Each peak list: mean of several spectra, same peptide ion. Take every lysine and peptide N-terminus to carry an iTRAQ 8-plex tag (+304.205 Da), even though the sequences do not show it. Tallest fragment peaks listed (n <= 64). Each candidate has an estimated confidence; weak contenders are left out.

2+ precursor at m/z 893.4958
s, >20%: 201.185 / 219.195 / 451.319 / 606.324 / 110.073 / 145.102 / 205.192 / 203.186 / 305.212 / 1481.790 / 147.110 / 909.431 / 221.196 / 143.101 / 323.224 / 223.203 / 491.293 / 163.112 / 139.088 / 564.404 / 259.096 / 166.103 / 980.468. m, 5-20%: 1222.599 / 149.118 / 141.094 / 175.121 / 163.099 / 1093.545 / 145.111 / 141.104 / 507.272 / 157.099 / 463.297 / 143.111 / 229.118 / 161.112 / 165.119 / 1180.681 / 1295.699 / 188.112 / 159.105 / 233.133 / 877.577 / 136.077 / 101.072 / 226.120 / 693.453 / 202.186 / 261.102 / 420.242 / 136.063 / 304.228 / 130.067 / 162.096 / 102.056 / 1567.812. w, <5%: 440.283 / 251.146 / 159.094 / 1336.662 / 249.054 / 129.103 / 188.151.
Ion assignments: 451.32 -> y1, 606.32 -> b2, 305.21 -> whole tag, 909.43 -> b5, 491.29 -> b1, 564.40 -> y2, 980.47 -> b6, 1222.60 -> b8, 1093.55 -> b7, 463.30 -> a1, 1180.68 -> y8, 1295.70 -> y9, 877.58 -> y5, 693.45 -> y3, 102.06 -> immonium E, 159.09 -> immonium W
Peptide candidates:
- WDSTDALELK | 99%
Modified residues: only the fixed ones; Monoisotopic mass: 1784.9770 Da; Bond coverage: 7 of 9; From protein: Dihydrolipoyl dehydrogenase (lpdA, P0A9P0); Position in protein: 163-172

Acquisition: The sample was sourced from Escherichia coli. The experiment used HCD for fragmentation.